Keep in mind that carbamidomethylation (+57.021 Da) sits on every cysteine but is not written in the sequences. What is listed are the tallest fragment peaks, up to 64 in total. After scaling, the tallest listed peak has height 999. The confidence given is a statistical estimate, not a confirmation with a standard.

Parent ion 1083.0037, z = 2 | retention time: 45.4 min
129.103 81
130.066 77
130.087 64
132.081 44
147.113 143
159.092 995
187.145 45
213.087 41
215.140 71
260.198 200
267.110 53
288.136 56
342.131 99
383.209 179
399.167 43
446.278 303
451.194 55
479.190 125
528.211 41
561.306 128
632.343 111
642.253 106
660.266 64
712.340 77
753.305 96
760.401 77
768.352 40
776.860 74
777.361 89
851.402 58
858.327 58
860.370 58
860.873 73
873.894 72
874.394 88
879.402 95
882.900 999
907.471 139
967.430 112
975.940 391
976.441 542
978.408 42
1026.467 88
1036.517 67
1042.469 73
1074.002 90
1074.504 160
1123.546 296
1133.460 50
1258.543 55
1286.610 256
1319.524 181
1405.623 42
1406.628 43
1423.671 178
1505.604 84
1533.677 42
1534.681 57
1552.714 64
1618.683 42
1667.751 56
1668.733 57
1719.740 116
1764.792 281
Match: ITWPDEHYSEFQADWLK
Confidence in the match: confident
Modified residues: none; Monoisotopic mass: 2163.9902 Da; Share of listed intensity explained: 90%; Backbone bonds with an ion: 16 of 16; Taxon: Homo sapiens; Order not shown by the fragments: none
Assignments:
882.900 y14++
159.092 imm W
976.441 y15++ 13C
975.940 y15++
446.278 y3+
1123.546 y9+
1764.792 y14+
1286.610 y10+
260.198 y2+
383.209 b3-H2O+
1423.671 y11+
1074.504 parent-H2O++ 13C
147.113 y1+
907.471 y7+
561.306 y4+
479.190 int PDEH
1719.740 b14+
967.430 y15-NH3++
632.343 y5+
642.253 int PDEHY
342.131 int PDE
879.402 b7+
1074.002 parent-H2O++
777.361 y12++ 13C
874.394 y14-NH3++
1026.467 y16++
129.103 y1-H2O+
760.401 y6+
712.340 y11++
776.860 y12++
1042.469 b8+
860.873 b14++ 13C
873.894 y14-H2O++
215.140 b2+
1036.517 y8+
130.087 y1-NH3+
1552.714 y12+
860.370 b14++
1534.681 b12+ 13C
288.136 int TW
1667.751 y13+
1258.543 b10+
267.110 int EH
187.145 a2+
1406.628 b11+ 13C
399.167 int WPD
1533.677 b12+
1405.623 b11+
213.087 int PD
528.211 int WPDE
768.352 y12-NH3++

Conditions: Species of origin: Homo sapiens. The spectra were recorded with HCD fragmentation.